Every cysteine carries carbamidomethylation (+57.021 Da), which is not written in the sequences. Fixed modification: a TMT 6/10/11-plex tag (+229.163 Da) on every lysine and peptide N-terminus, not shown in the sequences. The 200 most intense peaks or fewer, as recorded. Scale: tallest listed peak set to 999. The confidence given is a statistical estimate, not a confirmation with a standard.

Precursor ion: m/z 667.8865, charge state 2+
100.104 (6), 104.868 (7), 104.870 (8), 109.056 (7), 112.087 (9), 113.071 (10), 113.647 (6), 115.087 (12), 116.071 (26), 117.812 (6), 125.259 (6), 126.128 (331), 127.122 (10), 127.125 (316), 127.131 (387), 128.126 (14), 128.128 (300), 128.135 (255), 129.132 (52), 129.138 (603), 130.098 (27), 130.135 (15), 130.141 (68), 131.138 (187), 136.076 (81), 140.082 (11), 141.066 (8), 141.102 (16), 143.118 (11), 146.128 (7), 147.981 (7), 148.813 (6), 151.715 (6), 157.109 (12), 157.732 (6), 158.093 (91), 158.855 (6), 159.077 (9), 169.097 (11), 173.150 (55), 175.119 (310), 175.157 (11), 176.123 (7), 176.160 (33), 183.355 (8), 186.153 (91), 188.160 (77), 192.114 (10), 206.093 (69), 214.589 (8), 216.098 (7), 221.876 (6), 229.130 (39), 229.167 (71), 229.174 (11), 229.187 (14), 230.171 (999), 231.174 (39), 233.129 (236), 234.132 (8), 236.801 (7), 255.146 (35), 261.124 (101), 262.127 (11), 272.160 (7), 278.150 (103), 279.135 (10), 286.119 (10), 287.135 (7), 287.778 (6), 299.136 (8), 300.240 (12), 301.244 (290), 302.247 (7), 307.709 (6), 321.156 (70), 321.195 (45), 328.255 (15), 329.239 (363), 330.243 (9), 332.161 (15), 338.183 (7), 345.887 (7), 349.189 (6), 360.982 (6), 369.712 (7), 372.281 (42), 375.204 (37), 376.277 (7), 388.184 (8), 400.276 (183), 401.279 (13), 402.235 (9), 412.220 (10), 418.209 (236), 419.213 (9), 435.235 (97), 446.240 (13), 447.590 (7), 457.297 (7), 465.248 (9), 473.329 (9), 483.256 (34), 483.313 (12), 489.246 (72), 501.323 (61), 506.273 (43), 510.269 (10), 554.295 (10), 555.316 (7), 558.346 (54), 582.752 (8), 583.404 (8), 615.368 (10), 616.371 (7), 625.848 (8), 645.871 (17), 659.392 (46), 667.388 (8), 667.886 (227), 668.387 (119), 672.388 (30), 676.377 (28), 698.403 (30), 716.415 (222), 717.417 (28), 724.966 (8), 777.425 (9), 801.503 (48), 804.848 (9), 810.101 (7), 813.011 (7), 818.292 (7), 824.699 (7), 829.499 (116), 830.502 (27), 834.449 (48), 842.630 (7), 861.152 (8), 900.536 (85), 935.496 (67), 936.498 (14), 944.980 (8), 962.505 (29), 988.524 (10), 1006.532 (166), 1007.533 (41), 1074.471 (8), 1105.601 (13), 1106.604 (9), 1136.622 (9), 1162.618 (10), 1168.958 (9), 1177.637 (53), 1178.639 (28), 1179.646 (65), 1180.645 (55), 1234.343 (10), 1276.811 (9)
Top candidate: VATGTGIAPYR [99%]
Mods: only the fixed ones; Theoretical neutral mass: 1333.7557 Da; Error: +2.1 ppm; Bonds covered: 10 of 10; Neutral mass: 1333.758 Da; Termini: one end was not made by the enzyme; Order not shown by the fragments: none
Assignments:
ion	m/z
y1	175.119
y2	338.183
y3	435.235
y4	506.273
y6	676.377
y7	777.425
y8	834.449
y9	935.496
y10	1006.532
b1	329.239
b2	400.276
b3	501.323
b4	558.346
b5	659.392
b6	716.415
b7	829.499
b8	900.536
y1-H2O	157.109
y1-NH3	158.093
y2-NH3	321.156
y3-NH3	418.209
y4-NH3	489.246
y10-H2O	988.524
b3-H2O	483.313
b6-H2O	698.403
a1	301.244
a2	372.281
a3	473.329
a7	801.503
precursor(2+)	667.886
TG-H2O internal	141.066
AP-CO internal	141.102
TG internal	159.077
AP internal	169.097
GTG internal	216.098
PY-CO internal	233.129
PY internal	261.124
TGI internal	272.160
APY internal	332.161
R-NH3 immonium	112.087
Y immonium	136.076
intact tag	230.171
reporter	126.128
reporter	127.122
reporter	127.125
reporter	127.131
reporter	128.126
reporter	128.128
reporter	128.135
reporter	129.132
reporter	129.138
reporter	130.135
reporter	130.141
reporter	131.138
y1 iso1	176.123
intact tag iso1	231.174
PY-CO internal iso1	234.132
PY internal iso1	262.127
a1 iso1	302.247
b1 iso1	330.243
b2 iso1	401.279
y3-NH3 iso1	419.213
precursor(2+) iso1	668.387
b6 iso1	717.417
b7 iso1	830.502
y9 iso1	936.498
y10 iso1	1007.533

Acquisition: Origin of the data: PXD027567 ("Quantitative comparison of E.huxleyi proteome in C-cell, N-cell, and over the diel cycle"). Taxon: Emiliania huxleyi. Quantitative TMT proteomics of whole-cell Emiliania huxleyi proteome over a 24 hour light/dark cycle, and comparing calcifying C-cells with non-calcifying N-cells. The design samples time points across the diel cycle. Proteolysis: trypsin. Mass spectrometer: Q Exactive HF. Fragmentation method: HCD.